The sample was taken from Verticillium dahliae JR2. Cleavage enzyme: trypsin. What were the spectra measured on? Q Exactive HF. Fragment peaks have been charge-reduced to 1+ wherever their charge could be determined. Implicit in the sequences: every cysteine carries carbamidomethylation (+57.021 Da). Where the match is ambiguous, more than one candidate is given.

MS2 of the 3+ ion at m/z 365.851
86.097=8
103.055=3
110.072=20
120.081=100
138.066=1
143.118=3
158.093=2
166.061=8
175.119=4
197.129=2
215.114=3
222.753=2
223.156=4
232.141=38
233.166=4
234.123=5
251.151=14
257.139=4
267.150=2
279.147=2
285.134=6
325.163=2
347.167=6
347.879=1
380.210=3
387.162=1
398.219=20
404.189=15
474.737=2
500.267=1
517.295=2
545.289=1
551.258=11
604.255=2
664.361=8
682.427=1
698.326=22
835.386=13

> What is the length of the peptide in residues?
The peptide has 9 residues.

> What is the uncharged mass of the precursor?
A neutral mass of 1094.531 Da follows from (m/z − 1.00728) × 3.

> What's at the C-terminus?
R, arginine.

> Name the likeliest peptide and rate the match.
{"FIHFFGDGR": "high, 99%"}

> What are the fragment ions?
mz,ion
86.097,imm L/I
110.072,imm H
120.081,imm F
158.093,y1-NH3
175.119,y1
215.114,y2-NH3
223.156,internal IH-CO
232.141,y2
233.166,a2
251.151,internal IH
257.139,internal HF-CO
285.134,internal HF
347.167,y3
380.210,b3-H2O
387.162,y4-NH3
398.219,b3
404.189,y4
474.737,y8++
517.295,a4
545.289,b4
551.258,y5
698.326,y6
835.386,y7

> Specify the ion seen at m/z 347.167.
The ion observed at m/z 347.167 is y3. It represents the last 3 residues (DGR), charge 1+.

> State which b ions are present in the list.
b3 and b4.